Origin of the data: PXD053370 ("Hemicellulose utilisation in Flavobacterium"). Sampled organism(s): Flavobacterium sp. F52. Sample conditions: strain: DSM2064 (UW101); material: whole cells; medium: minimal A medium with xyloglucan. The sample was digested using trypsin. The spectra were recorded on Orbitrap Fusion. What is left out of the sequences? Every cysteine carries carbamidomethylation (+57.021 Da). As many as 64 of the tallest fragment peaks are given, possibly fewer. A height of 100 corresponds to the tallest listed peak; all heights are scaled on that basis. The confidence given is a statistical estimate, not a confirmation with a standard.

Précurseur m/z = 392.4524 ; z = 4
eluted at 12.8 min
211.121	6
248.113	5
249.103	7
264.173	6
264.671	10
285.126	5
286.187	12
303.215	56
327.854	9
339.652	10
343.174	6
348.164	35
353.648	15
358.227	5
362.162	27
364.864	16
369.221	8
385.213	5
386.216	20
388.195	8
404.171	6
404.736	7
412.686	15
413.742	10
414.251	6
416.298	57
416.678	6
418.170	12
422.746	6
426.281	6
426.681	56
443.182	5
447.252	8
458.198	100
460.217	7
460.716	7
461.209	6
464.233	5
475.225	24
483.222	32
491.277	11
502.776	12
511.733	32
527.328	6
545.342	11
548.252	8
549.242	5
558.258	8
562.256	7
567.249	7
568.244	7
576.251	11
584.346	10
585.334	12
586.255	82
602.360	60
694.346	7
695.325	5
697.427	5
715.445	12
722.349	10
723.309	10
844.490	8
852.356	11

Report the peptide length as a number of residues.
It contains 13 residues.

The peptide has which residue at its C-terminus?
The residue is arginine (R).

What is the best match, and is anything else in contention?
ARDDQHELGELKR, 99%

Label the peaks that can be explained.
458.198 [b4+]; 586.255 [b5+]; 602.360 [y5+]; 416.298 [y3+]; 303.215 [y2+]; 426.681 [b7++]; 483.222 [b8++]; 511.733 [b9++]; 362.162 [b6++]; 353.648 [b6-NH3++]; 286.187 [y2-NH3+]; 715.445 [y6+]; 418.170 [b7-NH3++]; 585.334 [y5-NH3+]; 576.251 [b10++]; 491.277 [y8++]; 545.342 [y4+]; 852.356 [b7+]; 584.346 [y5-H2O+]; 723.309 [b6+]; 413.742 [y7-H2O++]; 327.854 [y8+++]; 388.195 [parent-NH3++++]; 844.490 [y7+]; 567.249 [b10-H2O++]; 568.244 [b5-H2O+]; 527.328 [y4-H2O+]; 211.121 [b2-NH3+]; 343.174 [b3+]; 264.173 [y4-H2O++]; 422.746 [y7++]; 697.427 [y6-H2O+]; 358.227 [y6++]; 695.325 [a6+]

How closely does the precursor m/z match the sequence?
Theory gives m/z 392.4550; the error is then -6.7 ppm.

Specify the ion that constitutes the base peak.
m/z 458.198 is assigned as b4+, that is, the first 4 residues (ARDD), charge 1+.